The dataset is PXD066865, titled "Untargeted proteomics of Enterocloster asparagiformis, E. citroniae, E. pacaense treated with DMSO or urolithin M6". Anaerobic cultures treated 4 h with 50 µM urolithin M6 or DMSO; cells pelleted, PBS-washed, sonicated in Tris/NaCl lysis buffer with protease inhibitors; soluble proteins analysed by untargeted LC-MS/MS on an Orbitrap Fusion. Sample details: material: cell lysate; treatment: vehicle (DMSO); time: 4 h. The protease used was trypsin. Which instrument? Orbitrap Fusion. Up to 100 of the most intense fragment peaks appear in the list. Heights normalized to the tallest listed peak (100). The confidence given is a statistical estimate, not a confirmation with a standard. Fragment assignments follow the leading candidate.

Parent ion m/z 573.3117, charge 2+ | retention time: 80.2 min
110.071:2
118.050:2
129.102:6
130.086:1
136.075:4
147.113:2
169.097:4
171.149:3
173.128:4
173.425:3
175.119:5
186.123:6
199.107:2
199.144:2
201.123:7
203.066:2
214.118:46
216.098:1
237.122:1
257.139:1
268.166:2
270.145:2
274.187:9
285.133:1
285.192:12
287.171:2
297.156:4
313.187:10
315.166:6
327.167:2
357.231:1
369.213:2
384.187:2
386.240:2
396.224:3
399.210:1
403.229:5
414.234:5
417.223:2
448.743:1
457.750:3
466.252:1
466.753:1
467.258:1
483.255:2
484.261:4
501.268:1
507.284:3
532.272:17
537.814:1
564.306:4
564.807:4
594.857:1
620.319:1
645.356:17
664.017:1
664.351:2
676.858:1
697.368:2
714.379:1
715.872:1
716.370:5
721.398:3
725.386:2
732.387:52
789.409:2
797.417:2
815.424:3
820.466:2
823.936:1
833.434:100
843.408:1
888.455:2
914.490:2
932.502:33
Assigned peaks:
| m/z | ion |
|---|---|
| 175.119 | y1 +R |
| 274.187 | y2 +V |
| 403.229 | y3 +E |
| 532.272 | y4 +E |
| 645.356 | y5 +L |
| 732.387 | y6 +S |
| 833.434 | y7 +T |
| 417.223 | y7^2 |
| 932.502 | y8 +V |
| 466.753 | y8^2 |
| 214.118 | b3 +GGV |
| 313.187 | b4 +V |
| 414.234 | b5 +T |
| 501.268 | b6 +S |
| 714.379 | y6-H2O |
| 815.424 | y7-H2O |
| 914.490 | y8-H2O |
| 457.750 | y8-H2O^2 |
| 507.284 | y9-H2O^2 |
| 396.224 | b5-H2O |
| 483.255 | b6-H2O |
| 725.386 | b8-H2O |
| 186.123 | a3 |
| 285.192 | a4 |
| 386.240 | a5 |
| 564.306 | parent-H2O^2 |
| 171.149 | int. VV-CO |
| 173.128 | int. VT-CO |
| 199.144 | int. VV |
| 201.123 | int. VT |
| 467.258 | y8^2 M+1 |
| 564.807 | parent-H2O^2 M+1 |
Assignment: GGVVTSLEEVR (99%)
Monoisotopic mass: 1144.6088 Da | Mass error: +0.0 ppm | Backbone bonds with an ion: 8 of 10 | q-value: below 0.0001 | Protein match: S1 RNA-binding domain-containing protein (WMQ36_20895, A0ABV1DCE8) | Species: Enterocloster hominis | Observed mass: 1144.609 Da | Residues whose order the peaks leave open: G1-V3